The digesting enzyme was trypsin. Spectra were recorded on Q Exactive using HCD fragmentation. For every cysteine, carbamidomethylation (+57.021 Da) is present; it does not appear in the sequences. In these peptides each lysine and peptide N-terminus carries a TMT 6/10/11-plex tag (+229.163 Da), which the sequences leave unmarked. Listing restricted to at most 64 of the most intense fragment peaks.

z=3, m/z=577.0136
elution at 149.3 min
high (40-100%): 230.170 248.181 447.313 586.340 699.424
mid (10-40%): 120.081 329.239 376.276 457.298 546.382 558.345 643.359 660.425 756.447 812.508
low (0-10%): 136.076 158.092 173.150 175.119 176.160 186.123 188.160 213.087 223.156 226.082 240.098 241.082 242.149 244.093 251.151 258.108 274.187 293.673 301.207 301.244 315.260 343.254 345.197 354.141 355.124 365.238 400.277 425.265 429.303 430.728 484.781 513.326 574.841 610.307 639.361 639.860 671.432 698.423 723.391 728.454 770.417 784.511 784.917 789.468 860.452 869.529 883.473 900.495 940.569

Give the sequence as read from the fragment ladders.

The precursor sits at m/z 577.0136 with charge 3+, so the neutral mass is 1728.019 Da.

The y series is read from the C-terminus and starts from water plus a proton (19.018):
y1 376.276: +357.258 = K(+229.16)
y2 447.313: +71.037 = A
y3 546.382: +99.069 = V
y4 660.425: +114.043 = N
y5 789.468: +129.043 = E
Last y ion to whole peptide (MH+): 939.56 = an open gap

b series, N-terminal end first, starting from the mass of a proton (1.007):
b1 329.239: +328.232 = V with the terminal +229.16
b2 457.298: +128.059 = Q
b3 586.340: +129.042 = E
b4 699.424: +113.084 = L/I
b5 812.508: +113.084 = L/I
b6 940.569: +128.061 = Q

Record: peptide VQELIQENVAK, matched; mass 1728.019 Da, calculated. Telling L from I takes more than these masses.

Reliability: confident
Peak assignments: {"int. EN-H2O": 226.082, "tag ion": 230.170, "int. QE-H2O": 240.098, "int. IQ": 242.149, "int. EN": 244.093, "int. QE": 258.108, "a1": 301.244, "b1": 329.239, "y1": 376.276, "a2": 429.303, "y2": 447.313, "b2": 457.298, "y3": 546.382, "a3": 558.345, "b3": 586.340, "y4": 660.425, "a4": 671.432, "b4": 699.424, "a5": 784.511, "y5": 789.468, "b5": 812.508, "y6-NH3": 900.495, "b6": 940.569}